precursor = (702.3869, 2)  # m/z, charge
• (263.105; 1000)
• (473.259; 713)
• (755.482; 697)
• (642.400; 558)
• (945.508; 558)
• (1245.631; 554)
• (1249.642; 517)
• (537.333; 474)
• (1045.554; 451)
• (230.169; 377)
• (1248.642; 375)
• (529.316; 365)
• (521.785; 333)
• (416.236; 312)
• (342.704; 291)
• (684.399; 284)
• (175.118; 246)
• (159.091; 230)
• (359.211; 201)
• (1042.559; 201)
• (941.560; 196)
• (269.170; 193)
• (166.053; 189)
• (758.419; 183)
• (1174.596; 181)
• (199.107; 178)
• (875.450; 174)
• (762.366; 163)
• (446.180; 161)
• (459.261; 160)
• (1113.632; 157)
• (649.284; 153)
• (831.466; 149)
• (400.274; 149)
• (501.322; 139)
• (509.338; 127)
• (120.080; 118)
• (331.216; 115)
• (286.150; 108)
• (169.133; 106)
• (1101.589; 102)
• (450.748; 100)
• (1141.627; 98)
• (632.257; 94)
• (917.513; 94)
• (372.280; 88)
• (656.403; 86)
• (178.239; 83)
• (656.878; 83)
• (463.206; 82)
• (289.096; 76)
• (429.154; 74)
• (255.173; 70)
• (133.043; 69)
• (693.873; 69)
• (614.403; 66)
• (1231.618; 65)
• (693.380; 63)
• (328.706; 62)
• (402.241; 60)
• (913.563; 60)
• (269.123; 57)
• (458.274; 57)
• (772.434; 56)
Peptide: (+229.16)-EGLLLWC(+57.02)QR
Est. probability: 99%
Lower-ranked matches: none found
Formula: C60[13C]4H103N16[15N]O16S; Monoisotopic mass: 1402.7594 Da; Precursor mass error: -0.1 ppm; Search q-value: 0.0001; Stretches of unproven order: none
Assignments: y1 at 175.118, y3 at 463.206, y4 at 649.284, y5 at 762.366, y6 at 875.450, y8 at 1045.554, b1 at 359.211, b2 at 416.236, b3 at 529.316, b4 at 642.400, b5 at 755.482, b6 at 941.560, b7 at 1101.589, y2-NH3 at 286.150, y3-NH3 at 446.180, y4-NH3 at 632.257, a1 at 331.216, a3 at 501.322, a4 at 614.403, a6 at 913.563, precursor-H2O^2 at 693.380, precursor-NH3^2 at 693.873, imm(C(cam)) at 133.043, imm(W) at 159.091, tag ion at 230.169

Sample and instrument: The sample material stems from Felis catus. Sample details: material: kidney cortex. The protease used was trypsin. The data come from Orbitrap Fusion Lumos.